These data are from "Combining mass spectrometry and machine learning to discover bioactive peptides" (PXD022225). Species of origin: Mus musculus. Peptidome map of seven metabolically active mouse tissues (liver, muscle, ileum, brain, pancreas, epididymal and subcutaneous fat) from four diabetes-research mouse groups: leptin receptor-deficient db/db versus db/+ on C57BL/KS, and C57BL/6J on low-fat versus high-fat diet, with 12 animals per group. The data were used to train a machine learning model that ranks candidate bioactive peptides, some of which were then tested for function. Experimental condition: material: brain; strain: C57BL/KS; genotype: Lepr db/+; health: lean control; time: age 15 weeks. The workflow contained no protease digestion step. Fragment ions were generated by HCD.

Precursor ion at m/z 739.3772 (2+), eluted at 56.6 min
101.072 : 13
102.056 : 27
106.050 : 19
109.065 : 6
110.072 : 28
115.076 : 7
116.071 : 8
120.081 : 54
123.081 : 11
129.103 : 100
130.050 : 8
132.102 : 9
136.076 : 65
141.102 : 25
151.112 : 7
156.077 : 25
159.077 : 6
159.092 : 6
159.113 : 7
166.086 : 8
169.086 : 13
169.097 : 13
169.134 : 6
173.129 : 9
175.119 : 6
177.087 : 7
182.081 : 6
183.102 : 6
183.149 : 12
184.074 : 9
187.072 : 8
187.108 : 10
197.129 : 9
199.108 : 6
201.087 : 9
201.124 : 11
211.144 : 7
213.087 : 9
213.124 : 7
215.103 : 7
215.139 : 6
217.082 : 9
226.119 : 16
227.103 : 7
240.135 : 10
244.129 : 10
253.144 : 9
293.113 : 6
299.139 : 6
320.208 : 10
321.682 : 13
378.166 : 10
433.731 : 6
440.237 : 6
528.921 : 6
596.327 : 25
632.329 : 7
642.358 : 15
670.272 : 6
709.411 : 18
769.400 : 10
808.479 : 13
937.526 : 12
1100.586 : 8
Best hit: VDYYEVLGVQRH, 0.99
Elemental formula: C67H100N18O20; Calculated monoisotopic mass: 1476.7361 Da; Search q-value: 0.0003
Ion assignments:
101.072 Imm-Q
102.056 Imm-E
110.072 Imm-H
136.076 Imm-Y
156.077 y(1)
187.108 a(2)
215.103 b(2)
378.166 b(3)
440.237 y(3)
596.327 y(5)
632.329 y(10) 2+
670.272 b(5)
709.411 y(6)
808.479 y(7)
937.526 y(8)
1100.586 y(9)